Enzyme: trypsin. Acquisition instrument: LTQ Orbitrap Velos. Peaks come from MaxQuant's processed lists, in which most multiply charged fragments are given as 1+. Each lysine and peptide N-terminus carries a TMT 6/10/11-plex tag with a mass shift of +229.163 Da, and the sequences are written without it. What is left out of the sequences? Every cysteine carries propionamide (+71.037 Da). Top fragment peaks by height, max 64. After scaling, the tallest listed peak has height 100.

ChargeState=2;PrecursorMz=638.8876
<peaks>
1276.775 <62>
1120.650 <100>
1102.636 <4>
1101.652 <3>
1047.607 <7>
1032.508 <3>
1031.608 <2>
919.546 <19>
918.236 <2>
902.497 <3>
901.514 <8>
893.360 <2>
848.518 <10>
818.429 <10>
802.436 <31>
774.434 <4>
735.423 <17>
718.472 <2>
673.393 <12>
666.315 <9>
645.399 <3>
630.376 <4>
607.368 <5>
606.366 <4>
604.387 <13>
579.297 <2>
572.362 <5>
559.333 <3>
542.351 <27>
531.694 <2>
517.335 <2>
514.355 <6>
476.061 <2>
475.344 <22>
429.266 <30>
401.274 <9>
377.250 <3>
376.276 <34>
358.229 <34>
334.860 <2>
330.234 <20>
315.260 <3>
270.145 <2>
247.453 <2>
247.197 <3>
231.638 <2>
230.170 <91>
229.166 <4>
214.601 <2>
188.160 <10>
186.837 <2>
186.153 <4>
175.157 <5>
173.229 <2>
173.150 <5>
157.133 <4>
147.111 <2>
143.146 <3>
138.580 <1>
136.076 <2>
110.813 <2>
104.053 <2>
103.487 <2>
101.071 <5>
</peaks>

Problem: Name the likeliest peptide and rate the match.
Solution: {"QALMEVK": "99%"}

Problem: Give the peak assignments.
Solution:
ion	m/z
Imm-Q	101.071
Imm-M	104.053
cleaved tag	230.170
a1	330.234
b1	358.229
y1	376.276
a2	401.274
b2	429.266
y2	475.344
a3	514.355
b3	542.351
y3	604.387
prec-NH3²⁺	630.376
a4	645.399
b4	673.393
y4	735.423
a5	774.434
b5	802.436
y5	848.518
y6	919.546
prec	1276.775

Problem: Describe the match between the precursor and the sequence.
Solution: The calculated m/z comes out at 638.8886, for an error of -1.6 ppm.